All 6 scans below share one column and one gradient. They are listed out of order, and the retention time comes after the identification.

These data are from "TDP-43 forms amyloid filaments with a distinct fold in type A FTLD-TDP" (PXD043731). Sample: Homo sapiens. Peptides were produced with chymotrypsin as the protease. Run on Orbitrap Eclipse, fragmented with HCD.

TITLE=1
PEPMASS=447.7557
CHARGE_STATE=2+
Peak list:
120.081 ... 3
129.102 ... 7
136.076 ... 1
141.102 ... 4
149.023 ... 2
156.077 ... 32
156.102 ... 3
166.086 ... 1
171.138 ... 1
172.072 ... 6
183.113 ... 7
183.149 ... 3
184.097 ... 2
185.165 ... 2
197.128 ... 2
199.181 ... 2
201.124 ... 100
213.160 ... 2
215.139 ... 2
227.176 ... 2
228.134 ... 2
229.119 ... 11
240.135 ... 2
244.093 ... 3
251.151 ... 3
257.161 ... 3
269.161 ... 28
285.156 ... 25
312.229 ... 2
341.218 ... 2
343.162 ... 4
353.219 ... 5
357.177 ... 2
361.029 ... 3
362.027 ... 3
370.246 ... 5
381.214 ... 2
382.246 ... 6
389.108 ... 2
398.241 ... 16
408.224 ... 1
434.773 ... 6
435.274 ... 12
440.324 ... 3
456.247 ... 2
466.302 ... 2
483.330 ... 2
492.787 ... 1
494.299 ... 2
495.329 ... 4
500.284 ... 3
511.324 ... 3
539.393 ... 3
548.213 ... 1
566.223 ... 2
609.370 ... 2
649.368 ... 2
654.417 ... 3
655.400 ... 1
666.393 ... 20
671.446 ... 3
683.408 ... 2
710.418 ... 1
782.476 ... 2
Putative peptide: DLGNLIIH (99%)
Labelled peaks: y1 = 156.08, internal GN = 172.07, internal LI-CO = 199.18, a2 = 201.12, internal LI = 227.18, internal NL = 228.13, b2 = 229.12, y2-H2O = 251.15, y2 = 269.16, internal LGN = 285.16, internal NLI = 341.22, y3 = 382.25, internal LGNL = 398.24, y4 = 495.33, y5 = 609.37, y6-NH3 = 649.37, y6 = 666.39
Retention time: 75.7 min

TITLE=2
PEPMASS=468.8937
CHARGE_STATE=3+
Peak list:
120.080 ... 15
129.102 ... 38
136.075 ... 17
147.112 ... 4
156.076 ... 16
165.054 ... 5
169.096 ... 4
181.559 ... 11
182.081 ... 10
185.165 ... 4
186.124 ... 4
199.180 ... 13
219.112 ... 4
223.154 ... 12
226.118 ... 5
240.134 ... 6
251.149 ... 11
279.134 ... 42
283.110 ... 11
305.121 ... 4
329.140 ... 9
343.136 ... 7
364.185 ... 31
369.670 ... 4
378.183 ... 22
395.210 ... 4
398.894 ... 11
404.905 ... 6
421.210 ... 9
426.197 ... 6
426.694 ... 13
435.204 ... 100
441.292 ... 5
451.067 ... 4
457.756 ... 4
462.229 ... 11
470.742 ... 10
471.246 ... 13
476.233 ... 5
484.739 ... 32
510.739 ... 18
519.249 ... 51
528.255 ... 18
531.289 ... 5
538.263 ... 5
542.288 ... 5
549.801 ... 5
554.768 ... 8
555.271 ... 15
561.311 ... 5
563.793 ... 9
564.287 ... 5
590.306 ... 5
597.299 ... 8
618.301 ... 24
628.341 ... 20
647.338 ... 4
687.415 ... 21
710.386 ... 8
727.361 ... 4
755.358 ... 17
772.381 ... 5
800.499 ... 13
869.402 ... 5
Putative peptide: FREANHNVSAPY (99%)
Labelled peaks: imm F = 120.08, imm Y = 136.08, internal AP = 169.10, y1 = 182.08, y2 = 279.13, b6-NH3++ = 369.67, b6++ = 378.18, b7-H2O++ = 426.20, b7-NH3++ = 426.69, b7++ = 435.20, b8++ = 484.74, b9-H2O++ = 519.25, b9++ = 528.26, b10-H2O++ = 554.77, a5 = 590.31, b5 = 618.30, a6 = 727.36, b6 = 755.36, b7 = 869.40
Retention time: 27.8 min

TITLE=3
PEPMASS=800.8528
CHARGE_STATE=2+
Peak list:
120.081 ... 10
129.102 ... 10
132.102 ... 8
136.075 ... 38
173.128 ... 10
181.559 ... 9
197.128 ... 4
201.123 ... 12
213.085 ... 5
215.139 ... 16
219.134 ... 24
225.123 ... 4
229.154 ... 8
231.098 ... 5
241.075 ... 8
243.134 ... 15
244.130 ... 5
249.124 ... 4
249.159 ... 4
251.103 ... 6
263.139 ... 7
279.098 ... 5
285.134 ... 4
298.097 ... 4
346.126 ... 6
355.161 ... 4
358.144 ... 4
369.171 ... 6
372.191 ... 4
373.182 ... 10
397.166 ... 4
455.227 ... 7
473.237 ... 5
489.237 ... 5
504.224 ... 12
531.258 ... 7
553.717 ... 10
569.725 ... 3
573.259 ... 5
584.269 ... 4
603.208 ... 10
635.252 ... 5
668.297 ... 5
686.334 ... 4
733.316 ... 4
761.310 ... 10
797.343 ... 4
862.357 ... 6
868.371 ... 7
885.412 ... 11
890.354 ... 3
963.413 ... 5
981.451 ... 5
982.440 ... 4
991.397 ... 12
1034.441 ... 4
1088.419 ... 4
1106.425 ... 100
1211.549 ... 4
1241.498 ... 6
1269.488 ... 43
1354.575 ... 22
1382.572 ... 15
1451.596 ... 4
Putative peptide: SERMPC[+57.0215]TEDYLSL (99%)
Labelled peaks: y1 = 132.10, imm Y = 136.08, y2-H2O = 201.12, internal TE-H2O = 213.09, y2 = 219.13, internal TE = 231.10, internal DY-CO = 251.10, internal DY = 279.10, internal TED = 346.13, b3 = 373.18, b4 = 504.22, b9++ = 553.72, internal PC[+57.0215]TED = 603.21, b10++ = 635.25, a6 = 733.32, b6 = 761.31, b7 = 862.36, b8 = 991.40, b9-H2O = 1088.42, b9 = 1106.43, a10 = 1241.50, b10 = 1269.49, a11 = 1354.58, b11 = 1382.57, b12-H2O = 1451.60
Retention time: 79.3 min

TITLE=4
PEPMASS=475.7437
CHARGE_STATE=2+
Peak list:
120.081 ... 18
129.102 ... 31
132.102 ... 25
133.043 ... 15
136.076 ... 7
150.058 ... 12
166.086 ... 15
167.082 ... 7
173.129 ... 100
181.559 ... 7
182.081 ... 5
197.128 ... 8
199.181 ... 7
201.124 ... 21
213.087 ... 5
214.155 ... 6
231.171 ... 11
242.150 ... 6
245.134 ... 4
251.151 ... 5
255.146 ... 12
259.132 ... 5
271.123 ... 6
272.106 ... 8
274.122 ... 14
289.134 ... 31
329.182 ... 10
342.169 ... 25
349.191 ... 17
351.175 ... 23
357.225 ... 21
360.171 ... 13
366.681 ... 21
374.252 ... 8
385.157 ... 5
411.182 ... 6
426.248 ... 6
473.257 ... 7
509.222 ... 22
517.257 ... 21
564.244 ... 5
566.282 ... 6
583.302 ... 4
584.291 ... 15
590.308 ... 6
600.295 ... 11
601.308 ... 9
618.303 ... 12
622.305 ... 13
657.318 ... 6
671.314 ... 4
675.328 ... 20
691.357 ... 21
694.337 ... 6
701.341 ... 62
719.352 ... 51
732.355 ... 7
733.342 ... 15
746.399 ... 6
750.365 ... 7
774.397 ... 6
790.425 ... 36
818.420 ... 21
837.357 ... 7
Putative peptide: SLQIC[+57.0215]KAM (99%)
Labelled peaks: imm C(cam) = 133.04, y1 = 150.06, a2 = 173.13, b2 = 201.12, b3 = 329.18, y3 = 349.19, internal C[+57.0215]KA = 360.17, internal IC[+57.0215]KA = 473.26, y4 = 509.22, b5-H2O = 584.29, y5 = 622.31, y6-NH3 = 733.34, y6 = 750.37
Retention time: 44.5 min

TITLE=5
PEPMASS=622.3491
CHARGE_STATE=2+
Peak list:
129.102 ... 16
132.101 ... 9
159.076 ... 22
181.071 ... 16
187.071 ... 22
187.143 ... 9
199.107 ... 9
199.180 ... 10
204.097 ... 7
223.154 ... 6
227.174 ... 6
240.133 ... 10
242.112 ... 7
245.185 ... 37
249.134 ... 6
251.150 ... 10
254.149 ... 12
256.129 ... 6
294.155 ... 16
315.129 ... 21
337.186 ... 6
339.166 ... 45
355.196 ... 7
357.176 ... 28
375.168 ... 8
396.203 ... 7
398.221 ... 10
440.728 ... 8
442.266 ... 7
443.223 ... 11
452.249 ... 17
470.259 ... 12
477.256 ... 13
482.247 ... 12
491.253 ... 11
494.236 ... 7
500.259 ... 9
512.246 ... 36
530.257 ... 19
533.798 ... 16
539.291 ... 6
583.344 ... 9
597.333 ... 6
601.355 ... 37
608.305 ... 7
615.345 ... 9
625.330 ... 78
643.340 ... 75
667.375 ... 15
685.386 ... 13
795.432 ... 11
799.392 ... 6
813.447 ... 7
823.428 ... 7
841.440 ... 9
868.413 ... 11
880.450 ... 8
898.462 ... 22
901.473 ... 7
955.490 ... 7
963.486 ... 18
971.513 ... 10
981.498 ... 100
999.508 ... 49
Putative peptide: DAQKSIPTGTIL (99%)
Labelled peaks: y1 = 132.10, a2 = 159.08, b2 = 187.07, internal PT = 199.11, y2-H2O = 227.17, y2 = 245.19, internal PTG = 256.13, b3 = 315.13, internal PTGT = 357.18, b9-H2O++ = 440.73, b4 = 443.22, internal PTGTI = 470.26, b10-H2O++ = 491.25, b10++ = 500.26, b5-H2O = 512.25, b5 = 530.26, y6-H2O = 583.34, y6 = 601.36, a6 = 615.35, b6-H2O = 625.33, b6 = 643.34, a8 = 813.45, b8-H2O = 823.43, b8 = 841.44, b9-H2O = 880.45, b9 = 898.46, a10 = 971.51, b10-H2O = 981.50, b10 = 999.51
Retention time: 62.7 min

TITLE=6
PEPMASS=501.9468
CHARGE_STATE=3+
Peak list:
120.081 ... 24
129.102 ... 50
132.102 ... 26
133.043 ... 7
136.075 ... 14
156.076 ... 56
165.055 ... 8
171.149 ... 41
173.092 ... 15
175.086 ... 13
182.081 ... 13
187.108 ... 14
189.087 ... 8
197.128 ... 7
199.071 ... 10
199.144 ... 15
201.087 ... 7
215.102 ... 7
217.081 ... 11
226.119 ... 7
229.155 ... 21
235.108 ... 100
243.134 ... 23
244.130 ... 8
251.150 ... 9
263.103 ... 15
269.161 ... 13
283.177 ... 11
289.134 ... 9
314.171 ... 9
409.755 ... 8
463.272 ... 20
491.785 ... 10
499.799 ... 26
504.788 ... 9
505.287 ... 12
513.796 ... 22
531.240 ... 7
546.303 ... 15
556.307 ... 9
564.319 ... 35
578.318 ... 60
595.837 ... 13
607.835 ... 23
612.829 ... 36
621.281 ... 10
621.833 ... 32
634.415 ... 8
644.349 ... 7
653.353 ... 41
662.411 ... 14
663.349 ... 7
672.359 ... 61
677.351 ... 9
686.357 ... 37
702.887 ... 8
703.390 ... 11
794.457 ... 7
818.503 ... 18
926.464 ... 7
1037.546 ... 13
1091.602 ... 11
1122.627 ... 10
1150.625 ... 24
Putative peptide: VVDVGSEPRAPKLH (99%)
Labelled peaks: y1 = 156.08, a2 = 171.15, b2 = 199.14, internal VGS-H2O = 226.12, internal VGS = 244.13, y2-H2O = 251.15, y2 = 269.16, y5++ = 283.18, b3 = 314.17, y7++ = 409.76, y10++ = 546.30, y11++ = 595.84, y12-H2O++ = 644.35, y12++ = 653.35, y13++ = 702.89, y13++ isotope = 703.39, y7 = 818.50, y10 = 1091.60
Retention time: 32.3 min